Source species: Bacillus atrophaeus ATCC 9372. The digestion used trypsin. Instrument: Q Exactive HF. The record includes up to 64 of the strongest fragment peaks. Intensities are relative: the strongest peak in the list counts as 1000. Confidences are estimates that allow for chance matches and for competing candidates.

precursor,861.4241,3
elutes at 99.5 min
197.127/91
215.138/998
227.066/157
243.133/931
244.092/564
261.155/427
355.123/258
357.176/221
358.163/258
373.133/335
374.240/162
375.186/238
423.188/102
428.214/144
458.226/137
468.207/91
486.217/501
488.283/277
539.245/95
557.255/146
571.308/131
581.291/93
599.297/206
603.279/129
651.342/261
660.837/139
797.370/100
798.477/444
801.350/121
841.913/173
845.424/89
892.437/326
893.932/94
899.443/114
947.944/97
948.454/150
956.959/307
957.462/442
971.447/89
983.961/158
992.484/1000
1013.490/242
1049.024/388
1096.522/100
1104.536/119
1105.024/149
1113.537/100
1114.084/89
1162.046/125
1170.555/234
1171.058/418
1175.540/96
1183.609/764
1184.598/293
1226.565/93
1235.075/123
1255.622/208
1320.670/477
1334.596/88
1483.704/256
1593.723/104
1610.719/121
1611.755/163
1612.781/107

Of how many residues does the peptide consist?
Residues: 22.

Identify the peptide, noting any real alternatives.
{"IEDQLAETAQYHGINTFYNLNK": "very strong, 99%"}

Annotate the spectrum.
- 261.155: y2
- 374.240: y3
- 488.283: y4
- 651.342: y5
- 1013.490: y8
- 1183.609: y10
- 1320.670: y11
- 660.837: y11^2
- 1483.704: y12
- 841.913: y14^2
- 892.437: y15^2
- 956.959: y16^2
- 992.484: y17^2
- 1049.024: y18^2
- 1170.555: y20^2
- 1235.075: y21^2
- 243.133: b2
- 358.163: b3
- 486.217: b4
- 599.297: b5
- 1105.024: b19^2
- 947.944: y16-18^2
- 948.454: y16-17^2
- 983.961: y17-17^2
- 1104.536: y19-17^2
- 1162.046: y20-17^2
- 1226.565: y21-17^2
- 468.207: b4-18
- 581.291: b5-18
- 957.462: b17-18^2
- 1096.522: b19-17^2
- 215.138: a2
- 458.226: a4
- 571.308: a5
- 244.092: int(DQ)
- 355.123: int(EDQ-18)
- 357.176: int(DQL)
- 373.133: int(EDQ)
- 428.214: int(DQLA)
- 1171.058: y20^2 13C